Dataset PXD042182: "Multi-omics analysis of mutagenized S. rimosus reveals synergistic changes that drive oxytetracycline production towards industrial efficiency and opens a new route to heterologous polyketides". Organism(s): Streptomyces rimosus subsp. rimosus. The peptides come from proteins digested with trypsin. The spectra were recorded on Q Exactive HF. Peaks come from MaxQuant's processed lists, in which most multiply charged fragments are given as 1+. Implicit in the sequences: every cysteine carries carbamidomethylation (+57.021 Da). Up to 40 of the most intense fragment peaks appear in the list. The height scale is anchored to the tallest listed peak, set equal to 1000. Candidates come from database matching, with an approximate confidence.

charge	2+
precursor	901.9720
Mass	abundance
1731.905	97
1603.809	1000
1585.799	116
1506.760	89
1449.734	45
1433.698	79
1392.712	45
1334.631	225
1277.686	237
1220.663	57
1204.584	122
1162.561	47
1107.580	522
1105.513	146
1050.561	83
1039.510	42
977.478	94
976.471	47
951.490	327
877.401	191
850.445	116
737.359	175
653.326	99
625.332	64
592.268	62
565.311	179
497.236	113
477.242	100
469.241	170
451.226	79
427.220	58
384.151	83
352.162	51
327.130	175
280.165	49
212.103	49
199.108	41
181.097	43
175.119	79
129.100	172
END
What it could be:
- AKPGGDGIGVTIGDFATAR [99%]
Formula: C78H127N23O26; Precursor error: -1.6 ppm; Bonds covered: 14 of 18; From protein: Cypemycin methyltransferase (cypM1, A0ABY3YRY2); Position in protein: 81-99; Measured neutral mass: 1801.929 Da
Fragment matches: 175.119 [y1] | 212.103 [internal PGG] | 280.165 [b3-NH3] | 327.130 [internal PGGD] | 384.151 [internal PGGDG] | 497.236 [internal PGGDGI] | 565.311 [y5] | 737.359 [y7] | 850.445 [y8] | 951.490 [y9] | 1050.561 [y10] | 1107.580 [y11] | 1220.663 [y12] | 1277.686 [y13] | 1392.712 [y14] | 1449.734 [y15] | 1506.760 [y16] | 1585.799 [y17-H2O] | 1603.809 [y17] | 1731.905 [y18]